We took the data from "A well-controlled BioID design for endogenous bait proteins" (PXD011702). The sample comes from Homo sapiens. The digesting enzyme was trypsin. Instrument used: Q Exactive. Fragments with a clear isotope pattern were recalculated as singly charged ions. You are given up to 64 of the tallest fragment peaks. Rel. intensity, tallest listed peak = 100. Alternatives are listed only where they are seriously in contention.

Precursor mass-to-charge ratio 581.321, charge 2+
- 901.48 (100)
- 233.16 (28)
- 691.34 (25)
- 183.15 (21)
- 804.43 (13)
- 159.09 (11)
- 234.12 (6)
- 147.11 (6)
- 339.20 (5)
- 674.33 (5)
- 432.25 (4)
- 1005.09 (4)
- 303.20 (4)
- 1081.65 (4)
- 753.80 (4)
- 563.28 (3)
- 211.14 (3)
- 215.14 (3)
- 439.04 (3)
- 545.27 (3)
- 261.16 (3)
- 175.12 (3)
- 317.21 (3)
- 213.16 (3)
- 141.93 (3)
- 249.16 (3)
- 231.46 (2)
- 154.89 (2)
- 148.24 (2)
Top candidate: LFPIQMEGVK
Confidence: 99%
Modified residues: none | Protein: Mitochondrial import receptor subunit TOM40 homolog (TOMM40, O96008) | Location: 93-102 | Taxon: Homo sapiens | Peptide ends: one end was not made by the enzyme | Order not fixed by the main ion series: L1-F2, G8-V9
Annotated peaks: 147.11 [y1 +K]; 303.20 [y3 +GV]; 432.25 [y4 +E]; 563.28 [y5 +M]; 691.34 [y6 +Q]; 804.43 [y7 +I]; 901.48 [y8 +P]; 261.16 [b2 +LF]; 545.27 [y5-H2O]; 674.33 [y6-NH3]; 233.16 [a2]; 183.15 [int. PI-CO]; 211.14 [int. PI]; 339.20 [int. PIQ]